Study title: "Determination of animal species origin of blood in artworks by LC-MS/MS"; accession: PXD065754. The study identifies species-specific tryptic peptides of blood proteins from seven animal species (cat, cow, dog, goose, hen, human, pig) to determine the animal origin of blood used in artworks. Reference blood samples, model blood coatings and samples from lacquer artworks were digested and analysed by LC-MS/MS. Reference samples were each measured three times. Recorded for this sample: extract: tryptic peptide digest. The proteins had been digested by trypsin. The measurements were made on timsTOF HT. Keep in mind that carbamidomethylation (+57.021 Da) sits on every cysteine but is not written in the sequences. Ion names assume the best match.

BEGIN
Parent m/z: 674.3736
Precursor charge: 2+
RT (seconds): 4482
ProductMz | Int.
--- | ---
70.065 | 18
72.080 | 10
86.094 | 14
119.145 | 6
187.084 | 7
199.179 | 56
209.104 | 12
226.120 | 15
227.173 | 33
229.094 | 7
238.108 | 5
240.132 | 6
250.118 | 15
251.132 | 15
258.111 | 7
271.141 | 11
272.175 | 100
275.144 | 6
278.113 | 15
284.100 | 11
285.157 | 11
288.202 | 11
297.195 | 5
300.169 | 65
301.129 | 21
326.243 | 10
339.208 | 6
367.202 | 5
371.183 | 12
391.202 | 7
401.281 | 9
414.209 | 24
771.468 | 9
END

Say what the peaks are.
86.094: imm(L/I); 199.179: internal LL-CO; 227.173: internal LL; 250.118: internal NY-CO; 272.175: a2+; 278.113: internal NY; 288.202: y2+; 300.169: b2+; 301.129: internal WN; 401.281: y3+; 414.209: b3+; 771.468: y6+

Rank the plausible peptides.
LWNYLQELLR
Reliability: 0.98

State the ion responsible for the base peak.
Ion: a2+. m/z: 272.175. Corresponds to the first 2 residues (LW), charge 1+, minus CO.

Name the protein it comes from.
Spectrin beta chain (SPTB, A0A8I3RS77, Canis lupus), residues 509 to 518 (not unique: other genes encoding it, 3).

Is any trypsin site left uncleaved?
The peptide contains none.